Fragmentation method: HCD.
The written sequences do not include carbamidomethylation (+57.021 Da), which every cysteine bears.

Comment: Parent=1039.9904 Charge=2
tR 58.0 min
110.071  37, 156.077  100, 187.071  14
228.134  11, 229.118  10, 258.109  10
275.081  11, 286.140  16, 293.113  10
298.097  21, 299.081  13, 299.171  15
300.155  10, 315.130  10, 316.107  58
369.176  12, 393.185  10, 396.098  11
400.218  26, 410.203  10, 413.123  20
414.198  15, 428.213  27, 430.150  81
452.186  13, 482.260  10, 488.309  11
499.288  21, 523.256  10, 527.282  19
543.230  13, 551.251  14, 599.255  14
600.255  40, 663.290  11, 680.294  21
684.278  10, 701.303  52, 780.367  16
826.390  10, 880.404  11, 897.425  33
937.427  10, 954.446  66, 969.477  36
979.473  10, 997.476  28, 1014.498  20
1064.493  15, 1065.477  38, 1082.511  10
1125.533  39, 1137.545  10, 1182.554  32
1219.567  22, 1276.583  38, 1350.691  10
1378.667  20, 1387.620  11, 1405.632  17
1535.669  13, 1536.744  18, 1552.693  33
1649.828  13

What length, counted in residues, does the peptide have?
Length: 20 residues.

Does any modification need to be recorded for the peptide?
No, nothing to report.

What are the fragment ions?
156.08 → y1 +H
316.11 → y2 +C
430.15 → y3 +N
543.23 → y4 +I
600.26 → y5 +G
701.30 → y6 +T
897.43 → y8 +PV
954.45 → y9 +G
1082.51 → y10 +Q
1219.57 → y11 +H
1276.58 → y12 +G
1405.63 → y13 +E
1552.69 → y14 +F
826.39 → y15²⁺ +V
299.17 → b4
428.21 → b5 +E
527.28 → b6 +V
997.48 → b10
1125.53 → b11 +Q
1182.55 → b12 +G
1378.67 → b14 +PV
1536.74 → b16 +TG
1649.83 → b17 +I
298.10 → y2-H2O
413.12 → y3-NH3
684.28 → y6-NH3
880.40 → y8-NH3
937.43 → y9-NH3
1064.49 → y10-H2O
1065.48 → y10-NH3
1387.62 → y13-H2O
1535.67 → y14-NH3
410.20 → b5-H2O
979.47 → b10-H2O
400.22 → a5
499.29 → a6
969.48 → a10
187.07 → int. GE
228.13 → int. IN
229.12 → int. EV
275.08 → int. NC
286.14 → int. GEV
300.16 → int. IGE
452.19 → int. EGHQ
110.07 → imm H

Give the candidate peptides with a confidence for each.
AGIGEVFEGHQGPVTGINCH, 99%

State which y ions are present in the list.
y1, y2, y3, y4, y5, y6, y8, y9, y10, y11, y12, y13, y14 and y15.

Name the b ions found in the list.
b4, b5, b6, b10, b11, b12, b14, b16 and b17.